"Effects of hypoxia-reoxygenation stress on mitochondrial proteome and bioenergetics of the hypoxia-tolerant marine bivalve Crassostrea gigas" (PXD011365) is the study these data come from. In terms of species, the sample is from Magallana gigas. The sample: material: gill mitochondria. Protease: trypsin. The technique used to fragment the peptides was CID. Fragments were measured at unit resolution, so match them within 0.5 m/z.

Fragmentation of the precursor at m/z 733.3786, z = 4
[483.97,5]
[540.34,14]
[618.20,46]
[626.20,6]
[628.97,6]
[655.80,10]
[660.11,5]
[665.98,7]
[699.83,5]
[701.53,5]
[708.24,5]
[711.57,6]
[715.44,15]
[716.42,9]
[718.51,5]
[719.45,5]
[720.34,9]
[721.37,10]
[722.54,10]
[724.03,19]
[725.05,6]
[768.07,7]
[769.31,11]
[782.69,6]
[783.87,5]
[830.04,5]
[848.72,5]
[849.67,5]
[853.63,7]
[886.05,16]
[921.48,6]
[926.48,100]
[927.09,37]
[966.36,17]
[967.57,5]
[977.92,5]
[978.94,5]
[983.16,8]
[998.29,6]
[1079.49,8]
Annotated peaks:
y18^2: 926.48
y18^3: 618.20
y19^3: 655.80
y22^3: 769.31
y26^3: 886.05
b7: 626.20
b10: 966.36
b11: 1079.49
b11^2: 540.34
b14^2: 665.98
b8-H2O: 721.37
Putative peptide: AGFPPGVINILPGPGSSIGQAM(ox)SEHPDIR
Confidence in the match: 90%
Modified residues: oxidation on M22
Elemental formula: C129H204N36O40S
Monoisotopic mass: 2929.4756 Da
Mass error: +3.3 ppm
Intensity explained: 52%
Bonds covered: 5 of 28
From protein: 10-formyltetrahydrofolate dehydrogenase (A0A8W8LWV5)
Position in protein: 614-642
Taxon: Magallana gigas
Observed mass: 2929.485 Da